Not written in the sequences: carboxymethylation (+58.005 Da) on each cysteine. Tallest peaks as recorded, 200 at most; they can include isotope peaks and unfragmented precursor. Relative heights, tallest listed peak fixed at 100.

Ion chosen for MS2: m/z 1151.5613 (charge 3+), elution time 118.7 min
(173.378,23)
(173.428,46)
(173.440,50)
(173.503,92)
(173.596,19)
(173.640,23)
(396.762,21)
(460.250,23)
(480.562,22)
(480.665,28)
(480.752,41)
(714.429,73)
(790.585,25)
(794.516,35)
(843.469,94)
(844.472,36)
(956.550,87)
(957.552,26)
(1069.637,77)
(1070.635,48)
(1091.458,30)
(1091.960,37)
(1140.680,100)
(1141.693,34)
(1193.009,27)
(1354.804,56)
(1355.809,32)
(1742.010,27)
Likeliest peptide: LCQPEGIHICDGTEAENTATLALLEQQGLIR
Confidence: 60%
Next best: -
Assignments:
- 1140.680: y10
- 843.469: y7
- 956.550: y8
- 1069.637: y9
- 714.429: y6
- 1354.804: y12
- 1070.635: y9 M+1
- 1091.960: b20-H2O++ M+1
- 844.472: y7 M+1
- 1355.809: y12 M+1
- 1091.458: b20-H2O++
- 957.552: y8 M+1

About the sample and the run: The specimen is from Sus scrofa. Sample conditions: material: vocal fold; treatment: decellularized. Peptides were generated by digestion with trypsin. The instrument in this experiment was Orbitrap Fusion.